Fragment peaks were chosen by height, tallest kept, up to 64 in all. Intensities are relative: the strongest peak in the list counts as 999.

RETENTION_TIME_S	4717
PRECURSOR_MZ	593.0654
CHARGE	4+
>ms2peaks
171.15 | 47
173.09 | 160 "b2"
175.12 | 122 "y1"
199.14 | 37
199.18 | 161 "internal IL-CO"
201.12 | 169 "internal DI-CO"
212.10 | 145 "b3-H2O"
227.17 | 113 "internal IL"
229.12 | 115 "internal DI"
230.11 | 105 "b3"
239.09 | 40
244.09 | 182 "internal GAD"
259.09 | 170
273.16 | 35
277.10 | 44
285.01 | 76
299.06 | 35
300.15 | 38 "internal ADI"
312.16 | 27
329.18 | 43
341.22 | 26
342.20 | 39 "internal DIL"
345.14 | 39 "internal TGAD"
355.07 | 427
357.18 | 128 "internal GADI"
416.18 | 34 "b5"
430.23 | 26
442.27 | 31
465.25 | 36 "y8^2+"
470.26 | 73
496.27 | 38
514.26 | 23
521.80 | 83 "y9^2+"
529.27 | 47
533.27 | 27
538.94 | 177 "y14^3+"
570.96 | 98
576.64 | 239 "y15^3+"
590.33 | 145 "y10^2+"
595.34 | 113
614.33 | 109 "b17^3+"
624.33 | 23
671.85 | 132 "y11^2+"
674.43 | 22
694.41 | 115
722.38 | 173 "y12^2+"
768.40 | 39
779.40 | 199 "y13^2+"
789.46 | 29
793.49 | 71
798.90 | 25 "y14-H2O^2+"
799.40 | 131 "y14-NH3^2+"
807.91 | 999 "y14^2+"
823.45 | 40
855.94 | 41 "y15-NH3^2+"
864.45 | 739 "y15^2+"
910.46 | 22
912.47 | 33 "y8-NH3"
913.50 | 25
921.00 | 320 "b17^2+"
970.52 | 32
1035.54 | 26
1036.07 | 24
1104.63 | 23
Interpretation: ATGADILLGNTYHLMLRPGAER (99%)
Chemical formula: C103H169N31O31S; Calculated mass: 2368.2321 Da; Precursor error: +0.1 ppm; Bonds covered: 13 of 21; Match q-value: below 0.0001; Protein: Queuine tRNA-ribosyltransferase (tgt, A1B392); Position in protein: 56-77; Neutral mass: 2368.232 Da

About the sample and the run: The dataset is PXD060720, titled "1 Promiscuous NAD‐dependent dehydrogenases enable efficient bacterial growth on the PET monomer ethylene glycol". The sample was prepared from Paracoccus denitrificans SD1. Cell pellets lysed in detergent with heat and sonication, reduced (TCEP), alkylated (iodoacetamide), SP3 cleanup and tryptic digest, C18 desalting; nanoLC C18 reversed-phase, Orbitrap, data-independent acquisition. Conditions of this sample: material: cells. The enzyme used for digestion was trypsin. Instrument: Orbitrap Exploris 480, HCD.